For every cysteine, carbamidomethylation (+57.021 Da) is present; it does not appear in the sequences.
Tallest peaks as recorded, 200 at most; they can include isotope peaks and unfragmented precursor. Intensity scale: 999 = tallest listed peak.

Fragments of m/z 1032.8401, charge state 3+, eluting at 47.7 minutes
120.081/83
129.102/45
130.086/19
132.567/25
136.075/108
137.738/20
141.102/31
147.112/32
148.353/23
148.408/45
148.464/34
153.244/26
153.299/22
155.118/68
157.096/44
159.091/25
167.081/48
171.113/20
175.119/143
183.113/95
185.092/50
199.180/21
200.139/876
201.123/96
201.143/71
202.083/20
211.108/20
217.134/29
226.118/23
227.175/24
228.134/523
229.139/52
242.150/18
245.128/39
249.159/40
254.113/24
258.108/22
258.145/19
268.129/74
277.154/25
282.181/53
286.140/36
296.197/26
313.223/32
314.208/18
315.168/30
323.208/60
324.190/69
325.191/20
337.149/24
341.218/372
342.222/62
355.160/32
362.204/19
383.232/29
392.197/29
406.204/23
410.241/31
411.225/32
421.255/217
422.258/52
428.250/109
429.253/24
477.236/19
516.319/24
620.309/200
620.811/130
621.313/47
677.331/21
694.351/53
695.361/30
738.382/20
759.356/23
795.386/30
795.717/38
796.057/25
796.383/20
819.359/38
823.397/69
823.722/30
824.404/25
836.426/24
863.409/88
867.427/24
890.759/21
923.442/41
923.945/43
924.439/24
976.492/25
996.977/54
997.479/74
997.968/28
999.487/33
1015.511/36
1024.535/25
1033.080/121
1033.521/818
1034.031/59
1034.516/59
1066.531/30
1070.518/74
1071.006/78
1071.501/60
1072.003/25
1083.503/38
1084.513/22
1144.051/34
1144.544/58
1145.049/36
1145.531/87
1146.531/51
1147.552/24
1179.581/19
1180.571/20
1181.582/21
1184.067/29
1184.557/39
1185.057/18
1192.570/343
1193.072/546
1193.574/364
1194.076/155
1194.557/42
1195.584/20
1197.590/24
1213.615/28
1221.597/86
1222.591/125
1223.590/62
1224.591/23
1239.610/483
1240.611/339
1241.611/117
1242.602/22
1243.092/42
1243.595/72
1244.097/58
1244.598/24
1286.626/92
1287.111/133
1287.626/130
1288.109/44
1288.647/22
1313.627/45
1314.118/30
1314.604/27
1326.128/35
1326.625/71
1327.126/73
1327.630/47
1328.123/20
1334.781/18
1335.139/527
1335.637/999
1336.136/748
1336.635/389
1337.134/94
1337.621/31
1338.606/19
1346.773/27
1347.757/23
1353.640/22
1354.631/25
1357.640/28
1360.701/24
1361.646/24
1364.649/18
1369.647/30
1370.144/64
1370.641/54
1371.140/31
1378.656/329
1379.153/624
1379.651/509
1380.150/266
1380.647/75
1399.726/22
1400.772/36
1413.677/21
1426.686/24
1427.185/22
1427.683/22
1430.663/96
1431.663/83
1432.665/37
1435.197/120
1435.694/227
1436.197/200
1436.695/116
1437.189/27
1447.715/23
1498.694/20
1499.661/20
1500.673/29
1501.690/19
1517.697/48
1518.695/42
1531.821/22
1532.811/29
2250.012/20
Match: NLLSPSTPFFFNTLYDPYREGTDFVR, 99%
Modified residues: none
Matched intensity: 75%
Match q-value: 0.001
Neutral mass: 3095.498 Da
Annotated peaks: 120.081: Imm-F, 136.075: Imm-Y, 157.096: SP-CO internal, 167.081: SP-H2O internal, 175.119: y1, 183.113: LS-H2O internal, 185.092: SP internal, 199.180: LL-CO internal, 200.139: a2, 201.123: LS internal, 201.143: a2 13C, 211.108: b2-NH3, 217.134: PF-CO internal, 227.175: LL internal, 228.134: b2, 229.139: b2 13C, 245.128: PF internal, 249.159: LY-CO internal, 268.129: PST-H2O internal, 277.154: LY internal, 286.140: PST internal, 296.197: LLS-H2O internal, 313.223: a3, 314.208: LLS internal, 323.208: b3-H2O, 324.190: b3-NH3, 325.191: b3-NH3 13C, 341.218: b3, 342.222: b3 13C, 392.197: PFF internal, 410.241: b4-H2O, 411.225: b4-NH3, 421.255: y3, 422.258: y3 13C, 428.250: b4, 429.253: b4 13C, 620.309: y10^2, 620.811: y10^2 13C, 621.313: y10^2 13C2, 677.331: y6-NH3, 694.351: y6, 759.356: y12^2, 823.397: y7, 824.404: y7 13C, 923.442: y15^2, 923.945: y15^2 13C, 924.439: y15^2 13C2, 996.977: y16^2, 997.479: y16^2 13C, 1070.518: y17^2, 1144.051: y18^2, 1144.544: y18^2 13C, 1145.049: y18^2 13C2, 1184.067: y19-NH3^2, 1192.570: y19^2, 1193.072: b20-H2O^2, 1193.574: b20-H2O^2 13C, 1194.076: b20-H2O^2 13C2, 1221.597: y10-H2O, 1222.591: y10-NH3, 1223.590: y10-NH3 13C, 1224.591: y10-NH3 13C2, 1239.610: y10, 1240.611: y10 13C, 1241.611: y10 13C2, 1243.092: y20^2, 1243.595: y20^2 13C, 1244.097: y20^2 13C2, 1244.598: y20^2 13C3, 1326.128: y22-H2O^2, 1326.625: y22-NH3^2, 1327.126: y22-NH3^2 13C, 1327.630: y22-NH3^2 13C2, 1328.123: y22-NH3^2 13C3, 1335.139: y22^2, 1335.637: y22^2 13C, 1336.136: y22^2 13C2, 1336.635: y22^2 13C3, 1354.631: y11, 1369.647: y23-H2O^2, 1370.144: y23-NH3^2, 1370.641: y23-NH3^2 13C, 1371.140: y23-NH3^2 13C2, 1378.656: y23^2, 1379.153: y23^2 13C, 1379.651: y23^2 13C2, 1380.150: y23^2 13C3, 1426.686: y24-NH3^2, 1427.185: y24-NH3^2 13C, 1427.683: y24-NH3^2 13C2, 1435.197: y24^2, 1435.694: y24^2 13C, 1436.197: y24^2 13C2, 1436.695: y24^2 13C3, 1500.673: y12-NH3, 1501.690: y12-NH3 13C, 1517.697: y12, 1518.695: y12 13C

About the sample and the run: Proteolysis was carried out with trypsin. Acquisition details: instrument Q Exactive HF, fragmentation HCD.